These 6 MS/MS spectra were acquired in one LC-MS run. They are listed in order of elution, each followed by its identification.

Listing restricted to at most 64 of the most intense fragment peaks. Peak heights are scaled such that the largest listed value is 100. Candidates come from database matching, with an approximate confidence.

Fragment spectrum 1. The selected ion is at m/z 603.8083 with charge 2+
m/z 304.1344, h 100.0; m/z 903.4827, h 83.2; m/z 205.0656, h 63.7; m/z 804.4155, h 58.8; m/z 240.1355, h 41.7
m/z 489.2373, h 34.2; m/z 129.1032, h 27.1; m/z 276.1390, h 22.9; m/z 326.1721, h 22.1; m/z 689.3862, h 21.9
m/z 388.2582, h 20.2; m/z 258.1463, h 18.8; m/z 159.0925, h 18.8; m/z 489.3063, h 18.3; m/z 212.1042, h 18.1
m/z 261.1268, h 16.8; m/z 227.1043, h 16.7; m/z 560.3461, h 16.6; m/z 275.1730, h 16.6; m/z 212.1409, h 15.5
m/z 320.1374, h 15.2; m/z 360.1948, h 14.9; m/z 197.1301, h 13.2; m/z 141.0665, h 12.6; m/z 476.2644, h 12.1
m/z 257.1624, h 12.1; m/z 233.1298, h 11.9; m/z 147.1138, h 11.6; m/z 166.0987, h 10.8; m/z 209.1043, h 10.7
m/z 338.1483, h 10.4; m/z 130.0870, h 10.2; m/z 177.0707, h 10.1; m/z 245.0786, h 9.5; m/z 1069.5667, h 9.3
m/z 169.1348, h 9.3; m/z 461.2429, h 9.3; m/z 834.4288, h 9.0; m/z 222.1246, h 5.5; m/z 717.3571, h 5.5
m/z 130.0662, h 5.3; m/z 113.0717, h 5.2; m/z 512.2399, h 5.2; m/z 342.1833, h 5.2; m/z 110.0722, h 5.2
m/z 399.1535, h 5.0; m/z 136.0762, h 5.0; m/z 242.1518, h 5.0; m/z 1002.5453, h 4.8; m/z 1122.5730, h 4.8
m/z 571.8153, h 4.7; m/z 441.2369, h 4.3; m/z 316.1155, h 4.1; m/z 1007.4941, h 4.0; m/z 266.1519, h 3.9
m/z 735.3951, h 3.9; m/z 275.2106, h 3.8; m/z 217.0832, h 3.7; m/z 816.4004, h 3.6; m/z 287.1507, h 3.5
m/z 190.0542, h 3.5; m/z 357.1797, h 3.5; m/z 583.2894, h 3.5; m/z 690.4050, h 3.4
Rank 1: M(ox)GVVDEATLQK
Reliability: 99%
Peak identities: 129.1032 -> y1-H2O, 130.0870 -> y1-NH3, 141.0665 -> b2-CH4SO, 147.1138 -> y1, 177.0707 -> a2, 205.0656 -> b2, 217.0832 -> DE-CO internal, 240.1355 -> b3-CH4SO, 242.1518 -> LQ internal, 245.0786 -> DE internal, 257.1624 -> y2-H2O, 258.1463 -> y2-NH3, 275.1730 -> y2, 276.1390 -> a3, 304.1344 -> b3, 316.1155 -> DEA internal, 388.2582 -> y3, 489.3063 -> y4, 560.3461 -> y5, 689.3862 -> y6, 804.4155 -> y7, 903.4827 -> y8, 1002.5453 -> y9

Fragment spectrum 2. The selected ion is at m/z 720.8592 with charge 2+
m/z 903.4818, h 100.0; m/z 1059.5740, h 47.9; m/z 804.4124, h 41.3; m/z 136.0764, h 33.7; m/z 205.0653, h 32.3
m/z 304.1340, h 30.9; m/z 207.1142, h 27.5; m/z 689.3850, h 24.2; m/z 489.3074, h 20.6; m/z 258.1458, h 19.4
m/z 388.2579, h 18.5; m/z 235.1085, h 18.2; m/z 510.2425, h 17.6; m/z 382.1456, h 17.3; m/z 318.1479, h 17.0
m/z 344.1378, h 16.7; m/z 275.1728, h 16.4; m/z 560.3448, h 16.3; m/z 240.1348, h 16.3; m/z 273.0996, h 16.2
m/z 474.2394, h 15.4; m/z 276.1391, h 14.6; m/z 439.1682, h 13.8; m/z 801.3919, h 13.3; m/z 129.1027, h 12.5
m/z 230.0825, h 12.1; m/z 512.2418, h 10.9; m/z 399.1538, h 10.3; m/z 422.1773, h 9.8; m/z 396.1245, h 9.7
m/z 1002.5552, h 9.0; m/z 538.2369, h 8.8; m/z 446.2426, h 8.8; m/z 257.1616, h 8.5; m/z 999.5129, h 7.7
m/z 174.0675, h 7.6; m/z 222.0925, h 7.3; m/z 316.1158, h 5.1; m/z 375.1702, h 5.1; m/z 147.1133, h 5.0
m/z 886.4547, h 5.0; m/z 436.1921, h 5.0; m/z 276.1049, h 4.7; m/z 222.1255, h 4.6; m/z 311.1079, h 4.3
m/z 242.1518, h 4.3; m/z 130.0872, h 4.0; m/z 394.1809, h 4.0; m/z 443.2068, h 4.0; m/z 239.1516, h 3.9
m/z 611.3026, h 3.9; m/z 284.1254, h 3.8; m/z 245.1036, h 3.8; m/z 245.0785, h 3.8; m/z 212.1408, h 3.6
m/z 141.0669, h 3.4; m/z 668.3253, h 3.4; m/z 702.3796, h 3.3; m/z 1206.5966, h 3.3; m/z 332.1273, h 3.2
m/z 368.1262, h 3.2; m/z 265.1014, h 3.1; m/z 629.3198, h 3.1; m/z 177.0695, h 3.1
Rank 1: AYM(ox)GVVDEATLQK
Reliability: 99%
Peak identities: 129.1027 -> y1-H2O, 130.0872 -> y1-NH3, 136.0764 -> imm Y, 147.1133 -> y1, 177.0695 -> M(ox)G-CO internal, 205.0653 -> M(ox)G internal, 207.1142 -> a2, 235.1085 -> b2, 242.1518 -> LQ internal, 245.0785 -> DE internal, 257.1616 -> y2-H2O, 258.1458 -> y2-NH3, 275.1728 -> y2, 304.1340 -> M(ox)GV internal, 311.1079 -> YM(ox) internal, 316.1158 -> DEA internal, 318.1479 -> b3-CH4SO, 375.1702 -> b4-CH4SO, 382.1456 -> b3, 388.2579 -> y3, 439.1682 -> b4, 474.2394 -> b5-CH4SO, 489.3074 -> y4, 510.2425 -> a5, 538.2369 -> b5, 560.3448 -> y5, 689.3850 -> y6, 804.4124 -> y7, 886.4547 -> y8-NH3, 903.4818 -> y8, 1002.5552 -> y9, 1059.5740 -> y10, 1206.5966 -> y11

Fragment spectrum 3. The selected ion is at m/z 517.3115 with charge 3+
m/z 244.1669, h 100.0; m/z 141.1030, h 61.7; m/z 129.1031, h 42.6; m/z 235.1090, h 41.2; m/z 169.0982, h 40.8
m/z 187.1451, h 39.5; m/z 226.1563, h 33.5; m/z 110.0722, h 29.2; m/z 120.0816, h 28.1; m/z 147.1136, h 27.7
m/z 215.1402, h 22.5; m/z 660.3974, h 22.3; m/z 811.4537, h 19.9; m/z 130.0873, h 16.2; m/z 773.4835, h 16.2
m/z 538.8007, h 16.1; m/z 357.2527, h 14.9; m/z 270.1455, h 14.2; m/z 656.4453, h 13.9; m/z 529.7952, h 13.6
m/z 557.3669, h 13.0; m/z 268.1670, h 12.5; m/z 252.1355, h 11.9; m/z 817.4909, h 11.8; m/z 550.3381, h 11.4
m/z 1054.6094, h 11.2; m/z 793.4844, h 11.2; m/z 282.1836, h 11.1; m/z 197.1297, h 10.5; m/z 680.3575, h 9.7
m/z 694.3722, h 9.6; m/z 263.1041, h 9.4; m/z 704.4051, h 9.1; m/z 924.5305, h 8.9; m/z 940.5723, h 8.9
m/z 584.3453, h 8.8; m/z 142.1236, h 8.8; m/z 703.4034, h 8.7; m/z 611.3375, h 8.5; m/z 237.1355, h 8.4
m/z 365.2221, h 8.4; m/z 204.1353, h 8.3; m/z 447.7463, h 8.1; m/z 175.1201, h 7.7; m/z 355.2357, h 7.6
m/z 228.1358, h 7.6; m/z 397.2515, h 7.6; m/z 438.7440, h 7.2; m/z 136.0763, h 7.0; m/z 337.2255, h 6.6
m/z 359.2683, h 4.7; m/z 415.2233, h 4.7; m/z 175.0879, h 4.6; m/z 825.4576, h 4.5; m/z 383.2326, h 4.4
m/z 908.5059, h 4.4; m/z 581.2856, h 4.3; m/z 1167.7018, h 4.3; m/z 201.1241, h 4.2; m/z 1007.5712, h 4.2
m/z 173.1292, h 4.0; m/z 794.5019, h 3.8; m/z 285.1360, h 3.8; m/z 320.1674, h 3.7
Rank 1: PATIINFHVTVLPK
Reliability: 99%
Peak identities: 110.0722 -> imm H, 120.0816 -> imm F, 129.1031 -> y1-H2O, 130.0873 -> y1-NH3, 141.1030 -> a2, 147.1136 -> y1, 169.0982 -> b2, 173.1292 -> VT-CO internal, 187.1451 -> TI-CO internal, 197.1297 -> TI-H2O internal, 201.1241 -> VT internal, 215.1402 -> TI internal, 226.1563 -> y2-H2O, 228.1358 -> IN internal, 237.1355 -> HV internal, 244.1669 -> y2, 252.1355 -> b3-H2O, 270.1455 -> b3, 285.1360 -> FH internal, 355.2357 -> a4, 357.2527 -> y3, 365.2221 -> b4-H2O, 383.2326 -> b4, 397.2515 -> y7++, 438.7440 -> b8-H2O++, 447.7463 -> b8++, 538.8007 -> b10-H2O++, 557.3669 -> y5, 584.3453 -> y10++, 656.4453 -> y6, 793.4844 -> y7, 940.5723 -> y8, 1054.6094 -> y9, 1167.7018 -> y10

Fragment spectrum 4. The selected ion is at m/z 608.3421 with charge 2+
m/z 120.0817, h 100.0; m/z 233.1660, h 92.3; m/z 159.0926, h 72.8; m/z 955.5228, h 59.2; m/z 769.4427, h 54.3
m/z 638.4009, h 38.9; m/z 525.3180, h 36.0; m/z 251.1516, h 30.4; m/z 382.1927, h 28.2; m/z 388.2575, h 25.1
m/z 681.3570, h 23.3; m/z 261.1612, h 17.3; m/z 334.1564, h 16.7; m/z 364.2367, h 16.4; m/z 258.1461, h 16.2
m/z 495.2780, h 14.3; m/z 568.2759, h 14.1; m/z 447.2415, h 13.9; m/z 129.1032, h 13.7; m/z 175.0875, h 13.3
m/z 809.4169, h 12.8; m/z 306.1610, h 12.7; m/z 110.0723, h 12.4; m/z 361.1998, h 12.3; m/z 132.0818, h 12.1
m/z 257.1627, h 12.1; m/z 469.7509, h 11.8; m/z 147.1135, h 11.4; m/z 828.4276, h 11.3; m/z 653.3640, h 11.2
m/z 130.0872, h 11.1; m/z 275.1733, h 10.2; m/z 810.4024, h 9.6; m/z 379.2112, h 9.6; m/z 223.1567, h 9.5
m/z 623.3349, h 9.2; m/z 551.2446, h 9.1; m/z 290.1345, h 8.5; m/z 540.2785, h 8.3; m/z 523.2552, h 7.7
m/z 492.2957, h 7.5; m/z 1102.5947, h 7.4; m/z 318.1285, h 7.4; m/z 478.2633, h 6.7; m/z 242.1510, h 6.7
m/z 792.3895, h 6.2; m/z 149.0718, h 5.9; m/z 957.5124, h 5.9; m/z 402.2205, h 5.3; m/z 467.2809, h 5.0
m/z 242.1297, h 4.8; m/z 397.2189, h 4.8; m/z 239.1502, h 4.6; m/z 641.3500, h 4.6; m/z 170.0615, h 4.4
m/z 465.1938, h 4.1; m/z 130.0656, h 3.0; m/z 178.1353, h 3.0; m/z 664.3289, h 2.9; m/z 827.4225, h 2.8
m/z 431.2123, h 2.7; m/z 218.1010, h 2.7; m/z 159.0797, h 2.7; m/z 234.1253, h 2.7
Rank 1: LFWMLHLQK
Reliability: 99%
Peak identities: 110.0723 -> imm H, 120.0817 -> imm F, 129.1032 -> y1-H2O, 130.0872 -> y1-NH3, 147.1135 -> y1, 159.0926 -> imm W, 223.1567 -> LH-CO internal, 233.1660 -> a2, 242.1510 -> LQ internal, 251.1516 -> LH internal, 257.1627 -> y2-H2O, 258.1461 -> y2-NH3, 261.1612 -> b2, 275.1733 -> y2, 290.1345 -> WM-CO internal, 306.1610 -> FW-CO internal, 318.1285 -> WM internal, 334.1564 -> FW internal, 364.2367 -> LHL internal, 379.2112 -> HLQ internal, 382.1927 -> MLH internal, 388.2575 -> y3, 431.2123 -> WML internal, 447.2415 -> b3, 469.7509 -> y7-NH3++, 478.2633 -> y7++, 492.2957 -> LHLQ internal, 495.2780 -> MLHL internal, 525.3180 -> y4, 568.2759 -> WMLH internal, 638.4009 -> y5, 769.4427 -> y6, 828.4276 -> b6, 955.5228 -> y7, 1102.5947 -> y8

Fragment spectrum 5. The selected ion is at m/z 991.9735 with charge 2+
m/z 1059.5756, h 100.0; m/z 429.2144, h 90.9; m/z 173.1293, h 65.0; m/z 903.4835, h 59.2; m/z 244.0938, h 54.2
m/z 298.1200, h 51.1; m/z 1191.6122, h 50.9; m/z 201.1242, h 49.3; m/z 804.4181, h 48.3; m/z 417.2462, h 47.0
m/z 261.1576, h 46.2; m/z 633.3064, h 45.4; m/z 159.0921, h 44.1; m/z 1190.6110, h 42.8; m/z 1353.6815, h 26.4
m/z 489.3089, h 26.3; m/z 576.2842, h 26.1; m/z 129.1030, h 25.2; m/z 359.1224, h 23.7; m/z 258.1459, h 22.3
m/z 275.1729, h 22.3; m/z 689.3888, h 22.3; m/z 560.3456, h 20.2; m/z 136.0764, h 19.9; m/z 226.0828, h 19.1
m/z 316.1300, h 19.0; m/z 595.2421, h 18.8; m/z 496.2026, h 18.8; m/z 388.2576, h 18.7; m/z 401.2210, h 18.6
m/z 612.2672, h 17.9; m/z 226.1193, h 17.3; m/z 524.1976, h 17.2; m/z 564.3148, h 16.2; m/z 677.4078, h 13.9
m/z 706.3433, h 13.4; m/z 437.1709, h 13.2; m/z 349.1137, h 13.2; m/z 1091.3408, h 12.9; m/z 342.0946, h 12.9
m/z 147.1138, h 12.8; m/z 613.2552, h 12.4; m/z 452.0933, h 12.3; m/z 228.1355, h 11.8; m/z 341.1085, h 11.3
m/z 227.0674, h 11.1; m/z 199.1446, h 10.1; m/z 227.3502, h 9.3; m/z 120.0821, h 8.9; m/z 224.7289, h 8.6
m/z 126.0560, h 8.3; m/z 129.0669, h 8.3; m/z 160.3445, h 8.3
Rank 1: SLNEDAYMGVVDEATLQK
Reliability: 99%
Peak identities: 129.1030 -> y1-H2O, 136.0764 -> imm Y, 147.1138 -> y1, 173.1293 -> a2, 199.1446 -> VV internal, 201.1242 -> b2, 226.0828 -> NE-H2O internal, 228.1355 -> LN internal, 244.0938 -> NE internal, 258.1459 -> y2-NH3, 275.1729 -> y2, 359.1224 -> NED internal, 388.2576 -> y3, 489.3089 -> y4, 560.3456 -> y5, 612.2672 -> b6-H2O, 613.2552 -> b6-NH3, 689.3888 -> y6, 804.4181 -> y7, 903.4835 -> y8, 1059.5756 -> y10, 1190.6110 -> y11, 1191.6122 -> y11 13C, 1353.6815 -> y12

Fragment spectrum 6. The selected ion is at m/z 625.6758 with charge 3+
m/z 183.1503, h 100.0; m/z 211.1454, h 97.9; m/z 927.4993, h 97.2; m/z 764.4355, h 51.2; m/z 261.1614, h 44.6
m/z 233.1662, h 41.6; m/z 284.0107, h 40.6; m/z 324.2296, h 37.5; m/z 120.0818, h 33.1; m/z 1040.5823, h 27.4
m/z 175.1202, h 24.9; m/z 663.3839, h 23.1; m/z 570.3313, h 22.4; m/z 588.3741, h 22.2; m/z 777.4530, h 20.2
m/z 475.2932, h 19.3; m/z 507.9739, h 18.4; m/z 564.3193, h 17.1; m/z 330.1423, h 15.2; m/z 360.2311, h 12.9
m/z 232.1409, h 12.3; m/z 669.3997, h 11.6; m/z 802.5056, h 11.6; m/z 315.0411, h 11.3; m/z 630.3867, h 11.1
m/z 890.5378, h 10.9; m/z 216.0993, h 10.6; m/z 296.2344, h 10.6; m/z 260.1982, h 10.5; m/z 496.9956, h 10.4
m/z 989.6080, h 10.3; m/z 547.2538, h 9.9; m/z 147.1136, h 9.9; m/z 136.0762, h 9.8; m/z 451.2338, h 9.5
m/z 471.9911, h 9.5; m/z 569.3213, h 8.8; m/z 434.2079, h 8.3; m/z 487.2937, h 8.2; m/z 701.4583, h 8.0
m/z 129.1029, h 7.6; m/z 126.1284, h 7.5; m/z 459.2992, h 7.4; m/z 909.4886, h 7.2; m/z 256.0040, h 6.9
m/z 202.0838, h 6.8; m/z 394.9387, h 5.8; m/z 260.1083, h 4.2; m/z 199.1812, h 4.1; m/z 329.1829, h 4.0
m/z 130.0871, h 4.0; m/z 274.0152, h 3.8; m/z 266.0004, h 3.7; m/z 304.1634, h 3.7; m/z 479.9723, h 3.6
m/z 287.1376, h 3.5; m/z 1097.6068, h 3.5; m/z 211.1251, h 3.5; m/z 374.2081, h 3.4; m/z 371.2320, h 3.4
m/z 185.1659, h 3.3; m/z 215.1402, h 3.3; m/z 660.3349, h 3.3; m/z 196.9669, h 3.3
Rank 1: (ac)-YTTTRLGIYTVLFER
Reliability: 99%
Peak identities: 120.0818 -> imm F, 136.0762 -> imm Y, 175.1202 -> y1, 287.1376 -> y2-NH3, 304.1634 -> y2, 360.2311 -> VLF internal, 374.2081 -> y6-NH3++, 434.2079 -> y3-NH3, 451.2338 -> y3, 564.3193 -> y4, 663.3839 -> y5, 764.4355 -> y6, 909.4886 -> y7-H2O, 927.4993 -> y7, 1040.5823 -> y8, 1097.6068 -> y9

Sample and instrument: The sample comes from Homo sapiens. MS/MS fragmentation: HCD.